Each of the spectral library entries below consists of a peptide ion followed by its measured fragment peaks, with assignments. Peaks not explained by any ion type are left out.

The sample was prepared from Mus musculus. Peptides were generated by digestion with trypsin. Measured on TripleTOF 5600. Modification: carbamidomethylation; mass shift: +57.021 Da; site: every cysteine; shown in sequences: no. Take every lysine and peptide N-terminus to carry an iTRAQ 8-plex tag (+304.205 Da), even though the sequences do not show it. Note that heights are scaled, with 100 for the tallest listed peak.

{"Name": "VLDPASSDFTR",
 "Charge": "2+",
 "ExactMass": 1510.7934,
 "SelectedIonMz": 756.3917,
 "peakList": [[175.1195, 8, "y1"], [404.2788, 20, "b1"], [423.2362, 13, "y3"], [517.3577, 6, "b2"], [632.3867, 30, "b3"], [863.3845, 5, "y8-NH3"], [880.4097, 100, "y8"], [995.4502, 6, "y9"], [1108.5309, 10, "y10"]]}
Match confidence: high, 90%

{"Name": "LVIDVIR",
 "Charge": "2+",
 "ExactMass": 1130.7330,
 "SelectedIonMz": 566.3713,
 "peakList": [[158.0921, 10, "y1-NH3"], [175.1192, 60, "y1"], [185.1654, 20, "int. VI-CO"], [213.1599, 17, "int. VI"], [229.1199, 10, "int. ID"], [271.1814, 26, "y2-NH3"], [288.2069, 8, "y2"], [328.1841, 27, "int. VID"], [370.2448, 9, "y3-NH3"], [387.2730, 100, "y3"], [390.2969, 13, "a1"], [418.2915, 67, "b1"], [427.2575, 12, "int. VIDV"], [441.2738, 18, "int. IDVI"], [485.2685, 8, "y4-NH3"], [502.2975, 16, "y4"], [517.3596, 32, "b2"], [598.3576, 6, "y5-NH3"], [615.3860, 38, "y5"], [630.4382, 8, "b3"], [714.4517, 79, "y6"], [745.4739, 68, "b4"], [844.5359, 14, "b5"], [957.6370, 6, "b6"]]}
Match confidence: very high, 99%

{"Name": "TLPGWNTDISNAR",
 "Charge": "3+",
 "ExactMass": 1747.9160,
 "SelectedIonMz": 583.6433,
 "peakList": [[159.0911, 100, "imm W"], [175.1184, 28, "y1"], [201.1233, 10, "int. IS"], [216.1128, 9, "int. GW-CO"], [229.1273, 13, "y2-NH3"], [244.1081, 8, "int. GW"], [246.1565, 10, "y2"], [273.1197, 6, "int. SNA"], [305.2102, 10, "cleaved tag"], [341.1620, 13, "int. PGW"], [343.1736, 9, "y3-NH3"], [360.1994, 8, "y3"], [406.2574, 65, "b1"], [430.2052, 7, "y4-NH3"], [447.2318, 52, "y4"], [455.2019, 11, "int. PGWN"], [491.3449, 20, "a2"], [501.3299, 31, "b2-H2O"], [519.3410, 82, "b2"], [542.3044, 6, "y5-H2O"], [543.2848, 7, "y5-NH3"], [560.3142, 92, "y5"], [673.4155, 46, "b4"], [675.3431, 54, "y6"], [776.3884, 46, "y7"], [859.5062, 6, "b5"], [872.4193, 29, "y8-H2O"], [873.3936, 11, "y8-NH3"], [890.4387, 39, "y8"], [1059.4963, 6, "y9-NH3"], [1116.5039, 6, "y10-NH3"], [1133.5382, 10, "y10"]]}
Match confidence: very high, 99%